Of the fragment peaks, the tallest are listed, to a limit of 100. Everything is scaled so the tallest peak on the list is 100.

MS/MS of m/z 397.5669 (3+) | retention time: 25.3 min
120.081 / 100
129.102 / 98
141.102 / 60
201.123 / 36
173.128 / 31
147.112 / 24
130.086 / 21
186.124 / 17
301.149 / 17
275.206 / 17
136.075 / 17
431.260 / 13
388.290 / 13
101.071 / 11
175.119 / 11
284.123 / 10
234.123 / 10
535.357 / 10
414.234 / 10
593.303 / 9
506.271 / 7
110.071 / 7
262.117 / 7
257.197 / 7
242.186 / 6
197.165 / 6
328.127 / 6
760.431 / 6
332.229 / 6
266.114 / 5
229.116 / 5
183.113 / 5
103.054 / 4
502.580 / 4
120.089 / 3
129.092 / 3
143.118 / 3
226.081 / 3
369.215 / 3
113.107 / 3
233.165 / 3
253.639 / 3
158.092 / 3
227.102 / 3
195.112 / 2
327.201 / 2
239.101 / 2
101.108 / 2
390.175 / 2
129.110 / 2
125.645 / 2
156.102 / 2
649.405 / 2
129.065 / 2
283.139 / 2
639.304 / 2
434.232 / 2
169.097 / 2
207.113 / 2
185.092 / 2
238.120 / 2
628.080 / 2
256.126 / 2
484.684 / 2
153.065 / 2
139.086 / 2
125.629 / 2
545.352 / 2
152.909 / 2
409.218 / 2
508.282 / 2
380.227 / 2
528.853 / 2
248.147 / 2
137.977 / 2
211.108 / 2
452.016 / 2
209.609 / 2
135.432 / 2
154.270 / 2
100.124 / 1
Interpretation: (cam)-KDLQNFLKK
Conf.: uncertain
Alternative assignments: K(cam)DLQNFLKK - outside chance
The fragments leave the site open.
Source protein: Protein S100-A9 (S100A9, P06702)
Location: 43-51
Precursor neutral mass: 1189.679 Da
Peaks accounted for, taking the likeliest candidate: imm(F) 120.081, y1-H2O 129.102, y1 147.112, y1-NH3 130.086, b1 186.124, b2 301.149, y2 275.206, y3 388.290, imm(Q) 101.071, b2-NH3 284.123, y4 535.357, b3 414.234, y2-H2O 257.197, y6-NH3 760.431, imm(K) 101.108, QNF internal 390.175, y5 649.405, b2-H2O 283.139, b5-NH3 639.304

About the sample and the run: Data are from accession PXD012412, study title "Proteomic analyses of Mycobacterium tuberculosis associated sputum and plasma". The study covers Mycobacterium tuberculosis and Homo sapiens. Sample conditions: extract: FASP tryptic digest. Digestion protease: trypsin. Which instrument and fragmentation? Q Exactive and HCD.